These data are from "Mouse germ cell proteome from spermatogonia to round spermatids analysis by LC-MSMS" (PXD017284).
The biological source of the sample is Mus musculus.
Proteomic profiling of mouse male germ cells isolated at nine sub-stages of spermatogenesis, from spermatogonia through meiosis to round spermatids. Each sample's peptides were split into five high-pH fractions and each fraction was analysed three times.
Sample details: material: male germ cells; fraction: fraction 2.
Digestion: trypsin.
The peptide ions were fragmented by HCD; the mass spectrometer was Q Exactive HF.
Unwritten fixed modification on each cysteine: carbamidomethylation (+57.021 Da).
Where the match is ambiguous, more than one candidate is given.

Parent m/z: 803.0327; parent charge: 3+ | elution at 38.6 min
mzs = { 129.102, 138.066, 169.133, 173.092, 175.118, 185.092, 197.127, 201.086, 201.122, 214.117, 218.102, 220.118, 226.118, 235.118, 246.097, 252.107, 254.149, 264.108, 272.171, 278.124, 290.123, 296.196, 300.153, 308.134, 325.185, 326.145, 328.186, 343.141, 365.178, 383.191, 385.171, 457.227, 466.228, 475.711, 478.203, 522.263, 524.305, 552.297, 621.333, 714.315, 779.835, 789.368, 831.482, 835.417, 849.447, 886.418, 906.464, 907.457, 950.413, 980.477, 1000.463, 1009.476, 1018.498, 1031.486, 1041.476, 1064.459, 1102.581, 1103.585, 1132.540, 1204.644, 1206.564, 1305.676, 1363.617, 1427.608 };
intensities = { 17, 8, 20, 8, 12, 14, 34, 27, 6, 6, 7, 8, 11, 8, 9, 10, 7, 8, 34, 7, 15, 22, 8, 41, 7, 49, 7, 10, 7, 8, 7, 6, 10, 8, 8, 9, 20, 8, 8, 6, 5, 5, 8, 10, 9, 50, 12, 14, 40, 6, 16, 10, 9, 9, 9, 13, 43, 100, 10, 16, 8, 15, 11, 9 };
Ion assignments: [(175.118, "y1"), (950.413, "y9"), (475.711, "y9++"), (1064.459, "y10"), (1427.608, "y13"), (714.315, "y13++"), (779.835, "y14++"), (1041.476, "y19++"), (326.145, "b3"), (522.263, "b5"), (621.333, "b6"), (849.447, "b8"), (980.477, "b9"), (1206.564, "b11"), (789.368, "y8-CH4SO"), (886.418, "y9-CH4SO"), (1000.463, "y10-CH4SO"), (1363.617, "y13-CH4SO"), (1009.476, "y19-CH4SO++"), (308.134, "b3-H2O"), (296.196, "int PVV"), (328.186, "int VID"), (478.203, "int PEHN"), (524.305, "int PVVID")]
Plausible peptides:
  TSHPVVIDMPEHNPGQM[Oxidation]GGTMR - leaning
  TSHPVVIDMPEHNPGQMGGTM[Oxidation]R - doubtful
Source protein: CTP synthase 1 (Ctps1, P70698) | Position in protein: 428-449
Probable second peptide in the scan: EAVTTPVASATQSVSR/2 at m/z 802.41, with b2 201.086, b3 300.153, y8 835.417, y9 906.464, y11 1102.581